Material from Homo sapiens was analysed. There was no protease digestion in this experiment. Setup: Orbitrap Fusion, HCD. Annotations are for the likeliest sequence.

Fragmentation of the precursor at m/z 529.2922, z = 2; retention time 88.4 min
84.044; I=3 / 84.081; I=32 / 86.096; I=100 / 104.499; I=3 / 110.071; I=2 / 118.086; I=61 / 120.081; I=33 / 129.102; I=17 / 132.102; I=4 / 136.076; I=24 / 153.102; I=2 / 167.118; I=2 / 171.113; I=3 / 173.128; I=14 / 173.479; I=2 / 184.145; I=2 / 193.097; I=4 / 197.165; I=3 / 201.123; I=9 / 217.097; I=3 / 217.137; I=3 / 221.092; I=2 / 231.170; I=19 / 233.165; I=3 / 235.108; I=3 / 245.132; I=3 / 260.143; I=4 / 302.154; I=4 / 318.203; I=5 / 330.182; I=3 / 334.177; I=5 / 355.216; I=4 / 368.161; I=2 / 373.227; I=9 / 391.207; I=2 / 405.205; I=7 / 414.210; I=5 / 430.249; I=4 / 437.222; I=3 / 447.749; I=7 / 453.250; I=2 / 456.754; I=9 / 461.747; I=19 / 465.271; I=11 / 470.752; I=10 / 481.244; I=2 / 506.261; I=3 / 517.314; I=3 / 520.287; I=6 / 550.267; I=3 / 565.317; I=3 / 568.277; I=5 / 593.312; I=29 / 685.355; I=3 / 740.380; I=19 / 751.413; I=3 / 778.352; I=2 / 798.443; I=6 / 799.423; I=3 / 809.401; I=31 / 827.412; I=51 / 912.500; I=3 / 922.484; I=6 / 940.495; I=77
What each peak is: 86.10 is L/I immonium | 940.50 is b8 | 118.09 is y1 | 827.41 is b7 | 120.08 is F immonium | 84.08 is K-NH3 immonium | 809.40 is b7-H2O | 593.31 is b5 | 136.08 is Y immonium | 461.75 is b8-H2O 2+ | 231.17 is y2 | 740.38 is b6 | 173.13 is int. SL-CO | 465.27 is y4 | 470.75 is b8 2+ | 201.12 is int. SL | 373.23 is b3 | 405.21 is b7-H2O 2+ | 520.29 is precursor-H2O 2+ | 798.44 is y7 | 922.48 is b8-H2O | 334.18 is int. LGY | 318.20 is y3 | 414.21 is b7 2+ | 430.25 is b4 | 355.22 is b3-H2O | 193.10 is int. GY-CO | 302.15 is int. MLG | 260.14 is b2 | 912.50 is a8 | 217.10 is int. FS-H2O | 799.42 is a7 | 171.11 is int. LG | 685.36 is y6 | 565.32 is a5 | 235.11 is int. FS | 217.14 is int. ML-CO | 245.13 is int. ML | 481.24 is int. LGYF | 221.09 is int. GY | 368.16 is int. GYF
Possible sequences:
* KMLGYFSLV (confidence 0.99)
Modifications: none | Molecular formula: C51H80N10O12S | Calculated monoisotopic mass: 1056.5678 Da | Precursor mass error: +1.9 ppm | Intensity explained: 88% | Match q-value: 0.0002 | Organism: Homo sapiens | Measured neutral mass: 1056.570 Da | Order not fixed by the main ion series: K1-M2